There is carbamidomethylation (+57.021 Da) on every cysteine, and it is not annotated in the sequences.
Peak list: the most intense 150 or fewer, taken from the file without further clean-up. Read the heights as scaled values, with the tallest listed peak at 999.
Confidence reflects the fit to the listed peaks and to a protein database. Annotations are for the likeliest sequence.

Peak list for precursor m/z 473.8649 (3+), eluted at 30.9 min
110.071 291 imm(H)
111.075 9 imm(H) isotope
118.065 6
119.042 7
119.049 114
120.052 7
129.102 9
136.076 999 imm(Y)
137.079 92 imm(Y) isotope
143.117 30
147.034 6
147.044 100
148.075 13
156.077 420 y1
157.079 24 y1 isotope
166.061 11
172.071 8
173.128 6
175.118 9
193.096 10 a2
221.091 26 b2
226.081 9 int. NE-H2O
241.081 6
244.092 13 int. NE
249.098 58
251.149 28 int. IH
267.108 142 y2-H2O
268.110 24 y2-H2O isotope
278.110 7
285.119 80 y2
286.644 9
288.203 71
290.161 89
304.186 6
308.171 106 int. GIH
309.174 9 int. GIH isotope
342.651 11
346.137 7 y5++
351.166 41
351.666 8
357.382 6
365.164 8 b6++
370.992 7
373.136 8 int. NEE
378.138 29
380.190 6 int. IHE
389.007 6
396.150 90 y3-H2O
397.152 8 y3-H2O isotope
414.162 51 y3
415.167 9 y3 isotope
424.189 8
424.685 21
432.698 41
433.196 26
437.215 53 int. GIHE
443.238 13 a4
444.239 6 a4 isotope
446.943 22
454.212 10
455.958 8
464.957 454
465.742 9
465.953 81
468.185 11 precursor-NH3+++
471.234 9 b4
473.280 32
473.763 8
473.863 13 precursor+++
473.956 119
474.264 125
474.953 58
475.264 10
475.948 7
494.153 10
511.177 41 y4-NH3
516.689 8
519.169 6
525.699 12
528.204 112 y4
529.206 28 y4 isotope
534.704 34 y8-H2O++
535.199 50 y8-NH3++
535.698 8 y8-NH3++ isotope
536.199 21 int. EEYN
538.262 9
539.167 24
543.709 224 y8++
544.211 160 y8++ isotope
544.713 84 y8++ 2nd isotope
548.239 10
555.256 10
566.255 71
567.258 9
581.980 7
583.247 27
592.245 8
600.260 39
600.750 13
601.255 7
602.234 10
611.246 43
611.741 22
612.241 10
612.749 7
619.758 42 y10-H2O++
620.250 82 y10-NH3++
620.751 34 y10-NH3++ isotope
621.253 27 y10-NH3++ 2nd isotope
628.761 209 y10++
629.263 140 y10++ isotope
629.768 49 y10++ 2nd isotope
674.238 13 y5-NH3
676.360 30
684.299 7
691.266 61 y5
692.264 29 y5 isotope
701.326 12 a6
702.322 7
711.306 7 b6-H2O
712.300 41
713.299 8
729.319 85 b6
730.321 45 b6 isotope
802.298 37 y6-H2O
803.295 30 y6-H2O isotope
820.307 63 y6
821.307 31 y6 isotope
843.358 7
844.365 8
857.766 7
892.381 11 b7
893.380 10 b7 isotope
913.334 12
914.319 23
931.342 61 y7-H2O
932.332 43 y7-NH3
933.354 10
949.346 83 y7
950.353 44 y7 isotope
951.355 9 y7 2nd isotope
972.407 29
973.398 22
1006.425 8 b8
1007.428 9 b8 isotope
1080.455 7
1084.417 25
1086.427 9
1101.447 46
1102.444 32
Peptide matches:
1) YGIHEEYNEEH (99%)
Elemental formula: C62H82N16O23
Error: -0.7 ppm
Share of listed intensity explained: 66%
Bond coverage: 10 of 10
Observed mass: 1418.573 Da
Residues whose order the peaks leave open: none

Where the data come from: Organism: Homo sapiens. Frag. method: HCD.